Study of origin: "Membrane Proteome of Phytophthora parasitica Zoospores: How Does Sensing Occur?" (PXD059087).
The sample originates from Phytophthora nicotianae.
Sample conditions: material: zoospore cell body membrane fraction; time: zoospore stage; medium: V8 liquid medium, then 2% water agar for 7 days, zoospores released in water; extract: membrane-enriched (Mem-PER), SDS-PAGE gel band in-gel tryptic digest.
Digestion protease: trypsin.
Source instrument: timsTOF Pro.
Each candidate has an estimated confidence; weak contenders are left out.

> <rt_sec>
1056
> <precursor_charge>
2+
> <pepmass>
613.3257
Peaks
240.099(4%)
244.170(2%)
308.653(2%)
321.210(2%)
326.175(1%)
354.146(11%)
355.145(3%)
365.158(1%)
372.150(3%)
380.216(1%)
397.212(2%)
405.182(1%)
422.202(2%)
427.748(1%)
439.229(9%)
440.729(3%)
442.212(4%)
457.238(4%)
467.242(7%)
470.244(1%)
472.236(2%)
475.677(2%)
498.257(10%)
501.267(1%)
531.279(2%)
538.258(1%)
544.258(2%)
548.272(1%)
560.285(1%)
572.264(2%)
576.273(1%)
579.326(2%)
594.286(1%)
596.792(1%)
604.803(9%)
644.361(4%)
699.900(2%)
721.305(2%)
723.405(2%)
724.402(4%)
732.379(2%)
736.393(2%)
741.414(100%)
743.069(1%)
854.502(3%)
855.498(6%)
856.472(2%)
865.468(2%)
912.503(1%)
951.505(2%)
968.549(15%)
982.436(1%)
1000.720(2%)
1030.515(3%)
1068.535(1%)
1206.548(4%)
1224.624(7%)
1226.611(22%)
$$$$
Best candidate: EQNIPIDATPK (almost certain, 99%)
Modifications: none | Molecular formula: C53H88N14O19 | Error: +1.5 ppm | Matched intensity: 60% | Bonds covered: 6 of 10 | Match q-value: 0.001 | Precursor neutral mass: 1224.637 Da
Peak identities:
741.414,y7
968.549,y9
354.146,b3-H2O
498.257,int PIDAT
604.803,p-NH3^2
724.402,y7-NH3
644.361,y6
240.099,b2-H2O
854.502,y8
372.150,b3
531.279,y5
951.505,y9-NH3
397.212,int PIDA
723.405,y7-H2O
244.170,y2
427.748,y8^2